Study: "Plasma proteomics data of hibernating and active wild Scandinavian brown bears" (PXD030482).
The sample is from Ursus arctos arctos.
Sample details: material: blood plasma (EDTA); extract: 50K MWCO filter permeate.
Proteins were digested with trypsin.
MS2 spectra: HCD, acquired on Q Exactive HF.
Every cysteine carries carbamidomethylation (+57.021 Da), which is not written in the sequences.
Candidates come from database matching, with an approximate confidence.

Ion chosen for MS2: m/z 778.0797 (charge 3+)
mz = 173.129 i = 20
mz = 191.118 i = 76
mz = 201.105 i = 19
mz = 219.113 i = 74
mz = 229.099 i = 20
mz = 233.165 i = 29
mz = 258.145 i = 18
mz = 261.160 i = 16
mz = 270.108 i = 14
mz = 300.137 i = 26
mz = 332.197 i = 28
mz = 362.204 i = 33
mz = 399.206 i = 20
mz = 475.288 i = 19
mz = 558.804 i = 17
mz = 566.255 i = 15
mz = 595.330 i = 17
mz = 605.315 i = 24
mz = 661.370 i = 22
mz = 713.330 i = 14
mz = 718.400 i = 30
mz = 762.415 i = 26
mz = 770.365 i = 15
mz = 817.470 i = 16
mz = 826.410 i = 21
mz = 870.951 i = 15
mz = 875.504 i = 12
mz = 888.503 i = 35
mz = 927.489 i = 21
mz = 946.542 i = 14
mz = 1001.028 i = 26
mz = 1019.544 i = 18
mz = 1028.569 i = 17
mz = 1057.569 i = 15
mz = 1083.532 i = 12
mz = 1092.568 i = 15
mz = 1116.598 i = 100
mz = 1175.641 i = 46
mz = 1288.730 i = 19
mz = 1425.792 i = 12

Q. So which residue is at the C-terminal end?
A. Lysine, written K.

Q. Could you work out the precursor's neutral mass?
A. With 1.00728 as the proton mass, (m/z − 1.00728) × 3 = 2331.217 Da.

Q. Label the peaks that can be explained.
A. 191.118 [a2]; 219.113 [b2]; 1175.641 [y10]; 362.204 [y3]; 233.165 [int FI-CO]; 332.197 [b3]; 1001.028 [y17++]; 762.415 [y6]; 661.370 [y5]; 927.489 [y16++]; 475.288 [y4]; 1288.730 [y11]; 201.105 [b2-H2O]; 258.145 [y2-NH3]; 261.160 [int FI]; 1057.569 [y18++]; 870.951 [y15++]; 946.542 [y8]; 875.504 [y7]; 1425.792 [y12]

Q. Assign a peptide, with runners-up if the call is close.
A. AFIFIDEAHITQALTWLSQK
Est. probability: 99%
Other candidates: -

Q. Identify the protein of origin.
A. Alpha-2-macroglobulin (LOC103669158, A0A384CLK6, Ursus maritimus), residues 1080 to 1099; it is shared, with other genes numbering 1.

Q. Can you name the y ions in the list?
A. y3, y4, y5, y6, y7, y8, y10, y11, y12, y15, y16, y17 and y18.